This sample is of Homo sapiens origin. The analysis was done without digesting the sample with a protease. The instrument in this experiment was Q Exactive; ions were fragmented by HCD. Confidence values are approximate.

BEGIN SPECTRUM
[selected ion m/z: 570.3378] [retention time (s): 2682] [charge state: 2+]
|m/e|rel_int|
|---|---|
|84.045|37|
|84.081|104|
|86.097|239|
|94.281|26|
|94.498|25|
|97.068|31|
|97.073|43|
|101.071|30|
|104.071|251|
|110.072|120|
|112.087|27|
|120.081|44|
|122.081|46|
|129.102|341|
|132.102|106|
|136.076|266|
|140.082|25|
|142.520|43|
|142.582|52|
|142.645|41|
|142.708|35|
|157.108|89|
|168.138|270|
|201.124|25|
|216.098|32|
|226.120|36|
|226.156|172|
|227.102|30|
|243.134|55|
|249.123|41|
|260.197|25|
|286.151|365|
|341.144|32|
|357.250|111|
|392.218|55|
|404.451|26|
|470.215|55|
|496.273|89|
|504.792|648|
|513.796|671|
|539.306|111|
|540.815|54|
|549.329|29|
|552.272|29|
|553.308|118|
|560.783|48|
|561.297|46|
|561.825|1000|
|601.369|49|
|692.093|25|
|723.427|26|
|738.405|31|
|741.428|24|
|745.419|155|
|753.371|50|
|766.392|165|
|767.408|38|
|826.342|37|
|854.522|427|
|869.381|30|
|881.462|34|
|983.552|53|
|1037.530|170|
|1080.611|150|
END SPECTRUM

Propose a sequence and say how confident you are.
REPRPFPKL
Posterior probability: 99%

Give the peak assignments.
84.045: imm. E-H2O
84.081: imm. K-NH3
86.097: imm. L/I
112.087: imm. R-NH3
120.081: imm. F
132.102: y1
226.156: internal PK
227.102: internal EP
260.197: y2
286.151: b2
357.250: y3
392.218: b6++
496.273: b8-NH3++
504.792: b8++
539.306: b4
561.825: prec-NH3++
601.369: y5
723.427: internal PRPFPK
766.392: b6-NH3
854.522: y7